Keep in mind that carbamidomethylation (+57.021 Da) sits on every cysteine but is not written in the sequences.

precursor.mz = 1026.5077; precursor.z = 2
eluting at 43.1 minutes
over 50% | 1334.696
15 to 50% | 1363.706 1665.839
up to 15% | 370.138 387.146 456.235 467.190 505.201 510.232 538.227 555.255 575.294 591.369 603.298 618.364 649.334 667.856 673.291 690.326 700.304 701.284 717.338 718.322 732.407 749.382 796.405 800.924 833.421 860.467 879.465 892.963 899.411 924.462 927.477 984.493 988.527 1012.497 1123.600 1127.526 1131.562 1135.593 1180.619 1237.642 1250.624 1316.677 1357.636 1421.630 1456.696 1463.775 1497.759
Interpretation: AGSGNPAYPGGPFFNPLGFGK - strong, 90%
Bond coverage: 8 of 20 | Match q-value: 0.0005 | From protein: Photosystem I chlorophyll a/b-binding protein 3-1, chloroplastic (LHCA3, Q9SY97) | Protein positions: 193-213 | Organism: Arabidopsis thaliana | Observed mass: 2051.001 Da | Specificity: one end was not made by the enzyme | Order not shown by the fragments: A1-N5, P6-A7, P12-F14, P16-K21
Fragment matches: 370.138 b5-NH3 | 467.190 b6-NH3 | 538.227 b7-NH3 | 555.255 b7 | 603.298 int(PFFNP) | 618.364 y6 | 667.856 y13++ | 690.326 a8 | 700.304 b8-H2O | 718.322 b8 | 732.407 y7 | 749.382 y14++ | 833.421 y16++ | 1123.600 y10 | 1180.619 y11 | 1237.642 y12 | 1334.696 y13 | 1497.759 y14 | 1665.839 y16

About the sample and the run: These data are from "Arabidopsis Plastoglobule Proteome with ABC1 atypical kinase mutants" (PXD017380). The origin of the sample is Arabidopsis thaliana. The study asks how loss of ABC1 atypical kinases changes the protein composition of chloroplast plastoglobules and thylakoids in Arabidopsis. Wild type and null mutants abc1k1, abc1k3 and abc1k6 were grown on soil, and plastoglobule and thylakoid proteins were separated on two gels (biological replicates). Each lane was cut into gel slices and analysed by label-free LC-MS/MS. Conditions of this sample: strain: Col-0; time: 2.5 weeks growth; medium: soil, 16 hour photoperiod. Protease for the digest: trypsin. Tandem mass spectra were obtained on Q Exactive.